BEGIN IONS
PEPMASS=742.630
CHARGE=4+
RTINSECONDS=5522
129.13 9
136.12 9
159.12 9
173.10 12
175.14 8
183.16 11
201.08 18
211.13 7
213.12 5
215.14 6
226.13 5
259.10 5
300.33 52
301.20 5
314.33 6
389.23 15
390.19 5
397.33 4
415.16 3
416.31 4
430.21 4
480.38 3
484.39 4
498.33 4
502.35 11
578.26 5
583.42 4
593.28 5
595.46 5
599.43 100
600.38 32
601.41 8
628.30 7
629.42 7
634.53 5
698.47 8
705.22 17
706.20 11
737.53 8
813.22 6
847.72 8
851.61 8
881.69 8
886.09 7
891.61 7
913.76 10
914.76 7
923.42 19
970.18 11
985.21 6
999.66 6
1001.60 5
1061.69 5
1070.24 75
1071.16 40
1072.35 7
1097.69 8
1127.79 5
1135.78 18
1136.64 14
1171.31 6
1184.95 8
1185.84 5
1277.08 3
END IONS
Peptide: AELTTLLEQWEKDHGSGQDMVPILTR - 99%
Modifications: none
Elemental formula: C129H207N35O43S
Calculated mass: 2966.4808 Da
Matched intensity: 57%
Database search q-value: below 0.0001
Source protein: DDB1- and CUL4-associated factor 1 (Dcaf1, Q80TR8)
Order not fixed by the main ion series: A1-E2, L3-T4, T5-L6, L7-Q9, W10-D19, L24-T25
Labelled peaks: y1 175.14 | y3 389.23 | y4 502.35 | y5 599.43 | y5(2+) 300.33 | y6 698.47 | y17(2+) 985.21 | y22(2+) 1277.08 | y24(3+) 923.42 | b2 201.08 | b4 415.16 | b6 629.42 | b9 999.66 | b19(2+) 1070.24 | b20(2+) 1135.78 | y4-H2O 484.39 | b2-H2O 183.16 | b5-H2O 498.33 | a2 173.10 | W immonium 159.12 | y3 iso1 390.19 | y5 iso1 600.38

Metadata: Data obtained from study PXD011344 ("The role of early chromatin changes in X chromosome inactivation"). Species sampled: Mus musculus. The sample: strain: TX1072 female embryonic stem cell line or derived clone; material: embryonic stem cell nuclear extract; extract: anti-FLAG immunoprecipitation, on-bead digest. Digest: trypsin. Mass spectrometer: Orbitrap Fusion. Fragmentation method: HCD. Fragment masses are of low resolution, good to about 0.5 m/z.